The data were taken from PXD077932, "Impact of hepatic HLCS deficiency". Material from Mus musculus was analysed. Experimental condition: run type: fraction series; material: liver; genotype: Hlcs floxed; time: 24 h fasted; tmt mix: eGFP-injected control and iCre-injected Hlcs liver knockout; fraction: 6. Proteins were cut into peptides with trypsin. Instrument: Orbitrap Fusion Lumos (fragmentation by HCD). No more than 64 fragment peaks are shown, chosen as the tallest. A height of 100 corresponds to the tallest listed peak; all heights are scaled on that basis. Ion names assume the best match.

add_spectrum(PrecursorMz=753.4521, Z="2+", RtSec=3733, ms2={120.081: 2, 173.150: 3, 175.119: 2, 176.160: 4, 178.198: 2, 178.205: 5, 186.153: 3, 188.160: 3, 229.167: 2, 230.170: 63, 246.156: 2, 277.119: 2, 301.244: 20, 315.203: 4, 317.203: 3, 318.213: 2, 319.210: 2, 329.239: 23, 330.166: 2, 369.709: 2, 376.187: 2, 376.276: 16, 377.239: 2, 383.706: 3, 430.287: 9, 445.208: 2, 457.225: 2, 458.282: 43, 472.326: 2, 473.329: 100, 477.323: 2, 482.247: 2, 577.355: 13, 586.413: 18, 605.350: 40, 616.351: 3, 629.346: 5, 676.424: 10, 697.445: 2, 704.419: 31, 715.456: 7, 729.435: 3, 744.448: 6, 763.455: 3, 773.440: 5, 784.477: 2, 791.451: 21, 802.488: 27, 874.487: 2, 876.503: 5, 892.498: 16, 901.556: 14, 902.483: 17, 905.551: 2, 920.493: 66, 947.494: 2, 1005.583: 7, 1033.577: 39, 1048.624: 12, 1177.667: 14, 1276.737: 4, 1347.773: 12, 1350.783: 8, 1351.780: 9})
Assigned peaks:
* 376.276 = y1 +K(tmt)
* 473.329 = y2 +P
* 586.413 = y3 +L
* 715.456 = y4 +E
* 802.488 = y5 +S
* 901.556 = y6 +V
* 1048.624 = y7 +F
* 1177.667 = y8 +E
* 329.239 = b1 +(tmt)-V
* 458.282 = b2 +E
* 605.350 = b3 +F
* 704.419 = b4 +V
* 791.451 = b5 +S
* 920.493 = b6 +E
* 1033.577 = b7 +L
* 697.445 = y4-18
* 784.477 = y5-18
* 773.440 = b5-18
* 902.483 = b6-18
* 301.244 = a1
* 430.287 = a2
* 577.355 = a3
* 676.424 = a4
* 763.455 = a5
* 892.498 = a6
* 1005.583 = a7
* 744.448 = p-18(2+)
* 277.119 = int EF
* 330.166 = int SEL
* 376.187 = int EFV
* 120.081 = imm F
* 230.170 = cleaved tag
Peptide call: (tmt)-VEFVSELPK(tmt)
Assignment confidence: 99%
Formula: C65[13C]8H118N12[15N]2O19
Calculated monoisotopic mass: 1504.8907 Da
Explained intensity: 85%
Bonds covered: 8 of 8
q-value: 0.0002
Protein: Acyl-coenzyme A synthetase ACSM1, mitochondrial (Acsm1, Q91VA0)
Residues: 546-554
Neutral mass: 1504.890 Da